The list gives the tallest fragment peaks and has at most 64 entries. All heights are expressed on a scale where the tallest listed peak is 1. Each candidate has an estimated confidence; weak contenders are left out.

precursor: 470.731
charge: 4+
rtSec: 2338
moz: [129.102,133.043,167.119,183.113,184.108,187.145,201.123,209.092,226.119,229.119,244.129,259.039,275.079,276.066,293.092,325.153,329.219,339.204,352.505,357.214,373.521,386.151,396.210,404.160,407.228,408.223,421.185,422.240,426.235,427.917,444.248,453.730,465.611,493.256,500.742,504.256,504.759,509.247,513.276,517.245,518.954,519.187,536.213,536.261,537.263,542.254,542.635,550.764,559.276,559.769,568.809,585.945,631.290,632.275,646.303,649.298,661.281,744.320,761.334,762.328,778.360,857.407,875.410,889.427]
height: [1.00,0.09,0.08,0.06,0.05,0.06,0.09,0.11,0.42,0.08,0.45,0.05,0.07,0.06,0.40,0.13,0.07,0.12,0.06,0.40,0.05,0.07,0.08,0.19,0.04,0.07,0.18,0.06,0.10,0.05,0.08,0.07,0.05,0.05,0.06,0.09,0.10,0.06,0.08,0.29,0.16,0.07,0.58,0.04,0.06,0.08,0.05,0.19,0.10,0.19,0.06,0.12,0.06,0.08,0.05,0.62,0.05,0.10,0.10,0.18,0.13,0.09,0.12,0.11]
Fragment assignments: 293.092 (y2 +C(cam)N), 421.185 (y3 +K), 536.213 (y4 +D), 649.298 (y5 +L), 325.153 (y5^2+), 244.129 (b2 +DK), 357.214 (b3 +I), 444.248 (b4 +S), 559.276 (b5 +D), 646.303 (b6 +S), 761.334 (b7 +D), 889.427 (b8 +K), 509.247 (b9^2+ +Q), 559.769 (b10^2+ +T), 275.079 (y2-H2O), 276.066 (y2-NH3), 404.160 (y3-NH3), 519.187 (y4-NH3), 631.290 (y5-H2O), 632.275 (y5-NH3), 226.119 (b2-H2O), 339.204 (b3-H2O), 426.235 (b4-H2O), 550.764 (b10-H2O^2+), 329.219 (a3), 183.113 (int IS-H2O), 201.123 (int IS), 229.119 (int LD), 517.245 (int LDKC(cam)), 133.043 (imm(C(cam)))
Shortlist:
1. DKISDSDKQTILDKC(cam)N [very strong]
Modified residues: carbamidomethylation on C15; Elemental formula: C76H130N22O31S; Calculated mass: 1878.8993 Da; Cleavages seen: 13 of 15; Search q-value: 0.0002

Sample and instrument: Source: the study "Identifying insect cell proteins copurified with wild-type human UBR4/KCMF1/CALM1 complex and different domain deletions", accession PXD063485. The specimen is from Trichoplusia ni. Human UBR4/KCMF1/CALM1 E4 ubiquitin ligase complexes (wild type and deletions of the KCMF1 ZZ-DZB domain, the UBR4 BS2 domain or the UBR4 UBL domain) were purified from insect cells. LC-MS identified insect proteins that copurify with the complexes, looking for proteins lost on domain deletion. Digests with three proteases were used to map the native N-termini of the copurified proteins. Each run is a combined search result covering several complex variants. Cleavage enzyme: Asp-N. Instrument: Orbitrap Exploris 480, HCD.